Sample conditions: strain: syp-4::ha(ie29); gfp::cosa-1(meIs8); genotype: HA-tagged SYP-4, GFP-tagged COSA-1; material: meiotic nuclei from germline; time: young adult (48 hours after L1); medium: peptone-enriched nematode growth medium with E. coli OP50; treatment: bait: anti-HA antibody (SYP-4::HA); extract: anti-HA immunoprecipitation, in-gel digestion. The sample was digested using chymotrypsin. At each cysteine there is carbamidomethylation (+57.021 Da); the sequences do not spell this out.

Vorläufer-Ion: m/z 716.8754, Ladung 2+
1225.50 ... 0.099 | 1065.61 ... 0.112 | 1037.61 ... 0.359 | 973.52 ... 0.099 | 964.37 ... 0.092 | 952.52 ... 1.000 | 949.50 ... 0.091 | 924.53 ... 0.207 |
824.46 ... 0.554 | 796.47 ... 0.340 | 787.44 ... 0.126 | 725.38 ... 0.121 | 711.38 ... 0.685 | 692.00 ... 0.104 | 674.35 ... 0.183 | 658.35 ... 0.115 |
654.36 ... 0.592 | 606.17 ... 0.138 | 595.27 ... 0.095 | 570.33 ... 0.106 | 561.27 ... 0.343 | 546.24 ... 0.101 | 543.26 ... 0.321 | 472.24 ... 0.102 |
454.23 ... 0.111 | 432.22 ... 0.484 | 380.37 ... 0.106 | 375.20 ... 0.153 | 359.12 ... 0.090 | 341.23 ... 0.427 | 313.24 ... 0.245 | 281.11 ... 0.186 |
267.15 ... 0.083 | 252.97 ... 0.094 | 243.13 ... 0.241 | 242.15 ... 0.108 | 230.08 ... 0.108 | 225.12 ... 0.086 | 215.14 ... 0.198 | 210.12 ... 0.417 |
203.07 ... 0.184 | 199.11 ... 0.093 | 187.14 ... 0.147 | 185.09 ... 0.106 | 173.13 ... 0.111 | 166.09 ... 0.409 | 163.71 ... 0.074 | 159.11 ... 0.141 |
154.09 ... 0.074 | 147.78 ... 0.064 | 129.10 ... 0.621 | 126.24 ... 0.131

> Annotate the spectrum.
166.09 (y1) | 281.11 (y2) | 341.23 (b3) | 654.36 (b6) | 711.38 (b7) | 824.46 (b8) | 952.52 (b9) | 1065.61 (b10) | 313.24 (a3) | 796.47 (a8) | 924.53 (a9) | 1037.61 (a10)

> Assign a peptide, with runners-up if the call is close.
RAIPTDGLQLSDF
Probability correct: 0.99

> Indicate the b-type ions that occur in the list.
b3, b6, b7, b8, b9 and b10.

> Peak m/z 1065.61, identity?
m/z 1065.61 is b10: the first 10 residues (RAIPTDGLQL), charge 1+.